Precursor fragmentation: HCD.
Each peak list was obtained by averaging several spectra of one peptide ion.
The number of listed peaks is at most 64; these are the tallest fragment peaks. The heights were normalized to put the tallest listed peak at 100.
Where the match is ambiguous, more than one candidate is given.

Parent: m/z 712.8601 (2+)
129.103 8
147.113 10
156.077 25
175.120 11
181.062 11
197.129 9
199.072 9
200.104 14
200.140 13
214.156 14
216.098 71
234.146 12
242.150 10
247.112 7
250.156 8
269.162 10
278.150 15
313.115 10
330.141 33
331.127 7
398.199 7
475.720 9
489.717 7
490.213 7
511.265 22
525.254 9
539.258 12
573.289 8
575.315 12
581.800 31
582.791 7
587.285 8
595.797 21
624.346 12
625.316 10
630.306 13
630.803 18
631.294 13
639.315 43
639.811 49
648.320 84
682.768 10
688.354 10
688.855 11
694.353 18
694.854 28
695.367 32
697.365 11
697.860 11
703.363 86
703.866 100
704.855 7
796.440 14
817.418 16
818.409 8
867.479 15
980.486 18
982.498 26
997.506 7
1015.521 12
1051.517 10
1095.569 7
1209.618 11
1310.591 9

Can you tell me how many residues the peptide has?
13 amino acid residues.

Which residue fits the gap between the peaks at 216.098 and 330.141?
The spacing comes out at 114.043. That corresponds to asparagine (N), residue mass 114.043.

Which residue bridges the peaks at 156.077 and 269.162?
Observed difference: 113.085. Matching residue: leucine or isoleucine (L/I). Residue mass: 113.084.

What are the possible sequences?
* SQNLDATAINQIH	0.99

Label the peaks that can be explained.
156.077	y1
199.072	b2-NH3
216.098	b2
269.162	y2
313.115	b3-NH3
330.141	b3
511.265	y4
624.346	y5
703.866	prec-H2O++
796.440	y7
867.479	y8
982.498	y9
1095.569	y10
1209.618	y11